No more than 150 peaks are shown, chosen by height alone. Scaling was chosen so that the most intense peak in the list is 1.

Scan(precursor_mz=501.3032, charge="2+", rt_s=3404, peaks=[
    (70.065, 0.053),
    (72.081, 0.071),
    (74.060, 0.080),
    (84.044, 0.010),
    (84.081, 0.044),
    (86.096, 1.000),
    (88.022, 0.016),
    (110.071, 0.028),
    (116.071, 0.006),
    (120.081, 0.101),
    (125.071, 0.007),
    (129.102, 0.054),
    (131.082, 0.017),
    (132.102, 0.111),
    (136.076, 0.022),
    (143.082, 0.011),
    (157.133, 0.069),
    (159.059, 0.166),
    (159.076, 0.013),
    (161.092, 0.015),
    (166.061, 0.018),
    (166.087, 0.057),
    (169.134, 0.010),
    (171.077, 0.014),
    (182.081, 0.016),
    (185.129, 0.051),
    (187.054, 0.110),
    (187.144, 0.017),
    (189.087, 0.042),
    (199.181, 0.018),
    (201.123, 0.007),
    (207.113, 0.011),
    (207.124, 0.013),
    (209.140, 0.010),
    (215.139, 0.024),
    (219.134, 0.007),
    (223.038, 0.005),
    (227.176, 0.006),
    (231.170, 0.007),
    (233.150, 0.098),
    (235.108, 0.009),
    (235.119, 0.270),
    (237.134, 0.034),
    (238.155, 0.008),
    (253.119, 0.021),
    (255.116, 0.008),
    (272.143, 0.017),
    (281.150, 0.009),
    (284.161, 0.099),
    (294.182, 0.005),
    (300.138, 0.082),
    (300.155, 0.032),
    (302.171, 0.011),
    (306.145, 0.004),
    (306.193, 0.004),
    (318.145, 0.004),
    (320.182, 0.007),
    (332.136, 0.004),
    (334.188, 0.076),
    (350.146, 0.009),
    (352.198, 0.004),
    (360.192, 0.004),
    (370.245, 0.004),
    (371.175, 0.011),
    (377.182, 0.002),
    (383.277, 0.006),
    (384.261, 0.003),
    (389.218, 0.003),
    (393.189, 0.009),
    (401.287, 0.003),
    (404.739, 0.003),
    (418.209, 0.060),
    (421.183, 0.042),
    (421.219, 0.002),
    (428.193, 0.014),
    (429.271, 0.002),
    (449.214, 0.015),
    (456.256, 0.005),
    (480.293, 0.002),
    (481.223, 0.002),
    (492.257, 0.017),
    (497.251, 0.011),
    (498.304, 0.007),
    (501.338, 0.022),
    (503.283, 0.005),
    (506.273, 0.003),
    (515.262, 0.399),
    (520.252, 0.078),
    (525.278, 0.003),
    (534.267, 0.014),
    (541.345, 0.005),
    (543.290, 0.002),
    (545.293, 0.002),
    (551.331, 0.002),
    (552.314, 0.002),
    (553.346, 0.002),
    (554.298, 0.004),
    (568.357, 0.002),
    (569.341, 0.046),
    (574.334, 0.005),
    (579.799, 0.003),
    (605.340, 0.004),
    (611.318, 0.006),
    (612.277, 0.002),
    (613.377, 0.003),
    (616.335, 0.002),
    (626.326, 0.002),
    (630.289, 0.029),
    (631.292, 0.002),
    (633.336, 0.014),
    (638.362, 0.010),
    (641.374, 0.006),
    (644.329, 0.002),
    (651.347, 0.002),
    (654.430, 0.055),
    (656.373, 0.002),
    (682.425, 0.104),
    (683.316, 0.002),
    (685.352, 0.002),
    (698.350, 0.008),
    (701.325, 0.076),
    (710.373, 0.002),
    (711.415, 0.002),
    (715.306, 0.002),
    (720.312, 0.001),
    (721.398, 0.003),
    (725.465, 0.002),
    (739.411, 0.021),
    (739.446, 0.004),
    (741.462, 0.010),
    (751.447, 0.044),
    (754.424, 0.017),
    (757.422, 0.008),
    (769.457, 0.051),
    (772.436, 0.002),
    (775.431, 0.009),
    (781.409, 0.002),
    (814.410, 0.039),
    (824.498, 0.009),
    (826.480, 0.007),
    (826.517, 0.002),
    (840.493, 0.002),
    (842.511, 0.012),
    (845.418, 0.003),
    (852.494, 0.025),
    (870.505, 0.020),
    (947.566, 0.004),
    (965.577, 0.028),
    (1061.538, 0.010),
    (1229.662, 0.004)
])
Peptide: IIRDALSTL
Chance of being right: 99%
Modifications: none | Chemical formula: C44H80N12O14 | Monoisotopic mass: 1000.5917 Da | Mass error: +0.2 ppm | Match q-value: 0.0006 | Order taken from the database: none
Fragment assignments:
132.10  y1
233.15  y2
320.18  y3
775.43  y7
227.18  b2
383.28  b3
498.30  b4
569.34  b5
682.43  b6
769.46  b7
870.51  b8
215.14  y2-18
302.17  y3-18
757.42  y7-18
480.29  b4-18
551.33  b5-18
552.31  b5-17
751.45  b7-18
852.49  b8-18
199.18  a2
541.35  a5
654.43  a6
741.46  a7
842.51  a8
300.16  int(DAL)
456.26  int(IRDA)
74.06  Imm-T
86.10  Imm-L/I

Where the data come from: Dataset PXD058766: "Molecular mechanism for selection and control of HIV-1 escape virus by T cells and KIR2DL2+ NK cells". The study covers Homo sapiens and Human immunodeficiency virus 1. Conditions of this sample: strain: CD4.221-C*12:02; material: B lymphoblastoid cells; treatment: HIV-1 NL4-3 PolV472A infection; genotype: virus Pol V472A mutant; time: 3 days post infection; extract: HLA class I peptides (W6/32 immunoprecipitation); fraction: even fraction pool. These peptides were analyzed without prior protease digestion. The measurements were made on Q Exactive HF.